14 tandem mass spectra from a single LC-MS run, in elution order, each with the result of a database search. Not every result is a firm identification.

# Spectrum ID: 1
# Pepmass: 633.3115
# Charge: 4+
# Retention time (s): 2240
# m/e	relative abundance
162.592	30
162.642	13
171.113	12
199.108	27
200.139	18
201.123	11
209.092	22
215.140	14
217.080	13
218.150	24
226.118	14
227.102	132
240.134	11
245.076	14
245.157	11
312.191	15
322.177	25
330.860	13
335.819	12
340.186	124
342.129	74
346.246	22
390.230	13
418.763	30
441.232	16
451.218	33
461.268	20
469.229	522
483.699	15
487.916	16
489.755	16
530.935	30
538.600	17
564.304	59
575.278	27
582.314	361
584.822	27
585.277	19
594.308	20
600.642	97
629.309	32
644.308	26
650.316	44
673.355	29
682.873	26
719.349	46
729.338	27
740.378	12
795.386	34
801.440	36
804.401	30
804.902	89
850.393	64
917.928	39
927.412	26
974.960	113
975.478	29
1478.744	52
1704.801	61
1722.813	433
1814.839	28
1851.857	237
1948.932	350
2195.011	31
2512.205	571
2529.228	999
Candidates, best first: no peptide assigned

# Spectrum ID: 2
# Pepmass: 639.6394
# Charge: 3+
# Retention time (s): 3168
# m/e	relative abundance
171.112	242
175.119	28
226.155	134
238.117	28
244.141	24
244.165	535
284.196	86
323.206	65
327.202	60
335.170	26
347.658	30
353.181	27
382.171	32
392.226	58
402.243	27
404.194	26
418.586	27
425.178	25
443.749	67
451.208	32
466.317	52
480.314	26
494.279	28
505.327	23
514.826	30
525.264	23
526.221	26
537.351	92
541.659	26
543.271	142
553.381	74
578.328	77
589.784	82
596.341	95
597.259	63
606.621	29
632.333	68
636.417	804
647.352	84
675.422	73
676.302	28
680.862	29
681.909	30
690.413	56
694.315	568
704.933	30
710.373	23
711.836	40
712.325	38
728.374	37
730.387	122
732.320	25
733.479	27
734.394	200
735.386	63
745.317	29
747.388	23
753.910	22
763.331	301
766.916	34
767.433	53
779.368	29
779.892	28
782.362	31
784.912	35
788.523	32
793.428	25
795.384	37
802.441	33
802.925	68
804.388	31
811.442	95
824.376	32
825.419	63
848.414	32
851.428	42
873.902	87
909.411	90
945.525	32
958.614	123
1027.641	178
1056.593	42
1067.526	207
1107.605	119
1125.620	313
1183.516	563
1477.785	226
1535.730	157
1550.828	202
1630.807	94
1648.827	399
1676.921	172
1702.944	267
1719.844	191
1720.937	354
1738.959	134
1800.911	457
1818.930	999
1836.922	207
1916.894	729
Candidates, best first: no confident match

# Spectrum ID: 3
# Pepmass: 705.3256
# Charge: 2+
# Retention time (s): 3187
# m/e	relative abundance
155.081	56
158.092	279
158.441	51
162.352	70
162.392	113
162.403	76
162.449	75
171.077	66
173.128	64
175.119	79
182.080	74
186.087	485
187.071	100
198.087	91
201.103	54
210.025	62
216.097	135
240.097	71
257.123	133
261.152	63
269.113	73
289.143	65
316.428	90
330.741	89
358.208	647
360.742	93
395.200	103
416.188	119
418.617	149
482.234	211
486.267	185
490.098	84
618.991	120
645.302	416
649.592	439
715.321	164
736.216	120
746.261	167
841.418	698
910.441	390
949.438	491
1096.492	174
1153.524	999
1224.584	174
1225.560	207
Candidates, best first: not identified

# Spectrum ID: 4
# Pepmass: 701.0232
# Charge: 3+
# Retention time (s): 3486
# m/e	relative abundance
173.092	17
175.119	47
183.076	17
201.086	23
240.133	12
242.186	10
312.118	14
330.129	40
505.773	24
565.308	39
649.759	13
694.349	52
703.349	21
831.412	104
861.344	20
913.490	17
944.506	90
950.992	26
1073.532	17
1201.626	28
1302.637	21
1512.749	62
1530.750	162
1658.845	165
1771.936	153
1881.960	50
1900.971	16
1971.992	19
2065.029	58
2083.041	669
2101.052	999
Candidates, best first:
  EALEKSWIWKELY[+79.9663]AVR | 45%
Peak identities: precursor at 2101.052, y12 at 1658.845, y11 at 1530.750, y11-H2O at 1512.749, y1 at 175.119, y14^2 at 950.992, b2 at 201.086, y15 at 1971.992, b2-H2O at 183.076, a2 at 173.092, y14 at 1900.971

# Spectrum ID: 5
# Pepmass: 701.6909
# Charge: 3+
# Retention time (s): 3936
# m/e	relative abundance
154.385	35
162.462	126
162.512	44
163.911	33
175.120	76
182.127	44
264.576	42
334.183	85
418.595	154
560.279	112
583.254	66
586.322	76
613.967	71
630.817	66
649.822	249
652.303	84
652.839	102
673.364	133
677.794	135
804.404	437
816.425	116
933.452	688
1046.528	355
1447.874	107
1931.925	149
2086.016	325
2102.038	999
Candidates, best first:
  NDNKQLSEKLEMLEQQR | 90%
Peak identities: y7 at 933.452, y6 at 804.404, y8 at 1046.528, y5 at 673.364, y13^2 at 816.425, y4 at 560.279, y1 at 175.120, b5-NH3 at 583.254

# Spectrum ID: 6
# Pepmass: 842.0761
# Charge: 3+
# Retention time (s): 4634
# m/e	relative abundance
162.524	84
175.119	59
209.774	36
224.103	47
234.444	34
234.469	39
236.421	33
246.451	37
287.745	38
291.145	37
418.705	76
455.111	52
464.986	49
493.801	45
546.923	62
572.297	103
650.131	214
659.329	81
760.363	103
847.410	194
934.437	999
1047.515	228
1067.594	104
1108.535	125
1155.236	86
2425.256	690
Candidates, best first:
  RLQLS[+79.9663]TSLEGPSQISSTSPYHR | 35%
  RLQLSTS[+79.9663]LEGPSQISSTSPYHR | 35%
  RLQLST[+79.9663]SLEGPSQISSTSPYHR | 20%
Too few site-determining ions to place the modification firmly.
Peak identities for the leading candidate: y8 at 934.437, y9 at 1047.515, y7 at 847.410, b9 at 1108.535, b10-H3PO4 at 1067.594, y6 at 760.363, y4 at 572.297, y5 at 659.329, y1 at 175.119

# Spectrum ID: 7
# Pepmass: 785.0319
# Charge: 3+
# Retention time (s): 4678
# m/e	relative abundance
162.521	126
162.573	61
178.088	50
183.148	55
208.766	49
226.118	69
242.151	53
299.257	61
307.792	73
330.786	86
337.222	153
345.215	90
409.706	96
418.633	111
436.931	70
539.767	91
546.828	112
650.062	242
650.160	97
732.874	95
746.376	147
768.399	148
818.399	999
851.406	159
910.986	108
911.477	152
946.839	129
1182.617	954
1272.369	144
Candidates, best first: unidentified

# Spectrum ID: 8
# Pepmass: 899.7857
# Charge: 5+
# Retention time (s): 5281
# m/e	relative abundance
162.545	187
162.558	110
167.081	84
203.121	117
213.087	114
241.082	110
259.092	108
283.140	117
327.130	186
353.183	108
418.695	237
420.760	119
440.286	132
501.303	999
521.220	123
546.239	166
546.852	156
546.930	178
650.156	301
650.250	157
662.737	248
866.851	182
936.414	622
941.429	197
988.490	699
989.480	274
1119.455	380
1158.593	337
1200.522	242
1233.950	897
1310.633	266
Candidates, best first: unknown

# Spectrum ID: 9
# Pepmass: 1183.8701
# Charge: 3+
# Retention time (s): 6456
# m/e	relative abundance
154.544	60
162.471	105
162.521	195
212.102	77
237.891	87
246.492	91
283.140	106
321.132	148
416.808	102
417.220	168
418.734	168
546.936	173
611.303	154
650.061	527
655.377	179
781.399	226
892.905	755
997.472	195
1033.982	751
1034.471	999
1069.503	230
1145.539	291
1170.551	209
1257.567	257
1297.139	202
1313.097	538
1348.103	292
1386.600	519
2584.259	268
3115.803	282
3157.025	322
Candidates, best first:
  LLSQTNTS[+79.9663]PTSTTAPANPMAVEMESEGLGHGQGR | 50%
  LLS[+79.9663]QTNTSPTSTTAPANPMAVEMESEGLGHGQGR | 20%
  LLSQT[+79.9663]NTSPTSTTAPANPMAVEMESEGLGHGQGR | 10%
  LLSQTNT[+79.9663]SPTSTTAPANPMAVEMESEGLGHGQGR | 5%
Too few site-determining ions to place the modification firmly.
Peak identities for the leading candidate: y17^2 at 892.905, y20^2 at 1033.982, y26^2 at 1313.097, y13 at 1386.600, y12 at 1257.567, y21^2 at 1069.503, y8 at 781.399, y23^2 at 1170.551, y10 at 997.472, y4 at 417.220, y6 at 611.303, int(PAN) at 283.140, int(NP) at 212.102

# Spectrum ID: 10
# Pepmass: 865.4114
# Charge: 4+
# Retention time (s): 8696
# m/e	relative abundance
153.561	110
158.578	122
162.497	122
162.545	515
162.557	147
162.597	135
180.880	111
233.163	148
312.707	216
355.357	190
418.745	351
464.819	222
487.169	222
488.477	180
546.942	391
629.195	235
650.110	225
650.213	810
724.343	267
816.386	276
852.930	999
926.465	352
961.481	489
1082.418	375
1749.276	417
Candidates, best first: no peptide assigned

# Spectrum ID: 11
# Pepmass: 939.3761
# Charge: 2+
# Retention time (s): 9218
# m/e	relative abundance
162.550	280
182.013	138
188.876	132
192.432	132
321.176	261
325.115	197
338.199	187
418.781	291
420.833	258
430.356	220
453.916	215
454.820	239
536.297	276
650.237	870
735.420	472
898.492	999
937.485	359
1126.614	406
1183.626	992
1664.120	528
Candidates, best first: unknown

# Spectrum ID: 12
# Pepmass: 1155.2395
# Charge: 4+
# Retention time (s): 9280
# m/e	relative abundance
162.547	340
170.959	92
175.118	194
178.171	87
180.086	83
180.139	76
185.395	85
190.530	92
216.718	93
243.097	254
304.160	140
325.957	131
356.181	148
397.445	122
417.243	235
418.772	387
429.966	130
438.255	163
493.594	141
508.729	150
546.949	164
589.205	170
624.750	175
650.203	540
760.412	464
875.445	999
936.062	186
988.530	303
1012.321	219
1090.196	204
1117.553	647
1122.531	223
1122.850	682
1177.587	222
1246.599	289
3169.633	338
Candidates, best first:
  MAEIQELS[+79.9663]PDS[+79.9663]DRGETRPPEGEIEGDEEDEELDETLLER | 35%
  MAEIQELS[+79.9663]PDSDRGET[+79.9663]RPPEGEIEGDEEDEELDETLLER | 20%
Too few site-determining ions to place the modification firmly.
Peak identities for the leading candidate: y7 at 875.445, y9 at 1117.553, y6 at 760.412, y8 at 988.530, y10 at 1246.599, y3 at 417.243, y1 at 175.118, y2 at 304.160

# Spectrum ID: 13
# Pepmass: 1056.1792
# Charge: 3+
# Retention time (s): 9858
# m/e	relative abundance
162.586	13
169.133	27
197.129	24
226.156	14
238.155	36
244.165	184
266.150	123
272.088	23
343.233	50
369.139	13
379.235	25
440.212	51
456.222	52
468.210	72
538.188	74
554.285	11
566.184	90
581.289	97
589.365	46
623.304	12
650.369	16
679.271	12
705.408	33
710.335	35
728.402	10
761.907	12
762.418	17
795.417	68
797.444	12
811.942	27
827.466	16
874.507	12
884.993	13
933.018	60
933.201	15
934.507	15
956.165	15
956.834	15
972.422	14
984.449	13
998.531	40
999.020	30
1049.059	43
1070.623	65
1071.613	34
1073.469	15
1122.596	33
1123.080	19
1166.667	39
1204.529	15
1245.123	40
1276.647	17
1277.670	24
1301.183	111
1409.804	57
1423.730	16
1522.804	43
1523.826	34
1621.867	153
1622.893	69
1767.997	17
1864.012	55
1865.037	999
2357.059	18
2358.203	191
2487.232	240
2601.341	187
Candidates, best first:
  SDS[+79.9663]PVIEDFTMPPFNPNKPVGLDFVVPK | 80%
  S[+79.9663]DSPVIEDFTMPPFNPNKPVGLDFVVPK | 20%
Too few site-determining ions to place the modification firmly.
Peak identities for the leading candidate: y17 at 1865.037, y23 at 2601.341, y2 at 244.165, y23^2 at 1301.183, b6-H3PO4 at 581.289, b5 at 566.184, a5 at 538.188, b5-H3PO4 at 468.210, y10 at 1070.623, y17^2 at 933.018, y13 at 1409.804, int(PPFN) at 456.222, y3 at 343.233, y5 at 589.365, y19^2 at 1049.059, y18^2 at 998.531, b7-H3PO4 at 710.335, y13^2 at 705.408, y20^2 at 1122.596, int(PV-CO) at 169.133, int(PV) at 197.129, b3-H3PO4 at 272.088, y16 at 1767.997, y14^2 at 762.418, y15-NH3^2 at 827.466, b10-H3PO4 at 1073.469, b11-H3PO4 at 1204.529, y2-H2O at 226.156, b9-H3PO4 at 972.422, b4-H3PO4 at 369.139, b6 at 679.271, y8 at 874.507, int(PVIED) at 554.285

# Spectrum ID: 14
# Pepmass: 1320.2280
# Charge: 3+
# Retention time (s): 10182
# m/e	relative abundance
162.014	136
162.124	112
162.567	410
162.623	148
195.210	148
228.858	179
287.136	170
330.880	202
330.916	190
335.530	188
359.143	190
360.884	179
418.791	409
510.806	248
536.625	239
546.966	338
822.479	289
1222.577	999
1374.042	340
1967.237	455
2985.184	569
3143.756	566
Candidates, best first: no confident match

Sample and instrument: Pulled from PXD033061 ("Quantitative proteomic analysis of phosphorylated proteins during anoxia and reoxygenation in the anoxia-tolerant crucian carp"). The analysed material came from Carassius carassius. Recorded for this sample: material: brain; extract: phosphopeptides (TiO2 enrichment). Proteins were digested with trypsin. For these measurements the instrument was Q Exactive.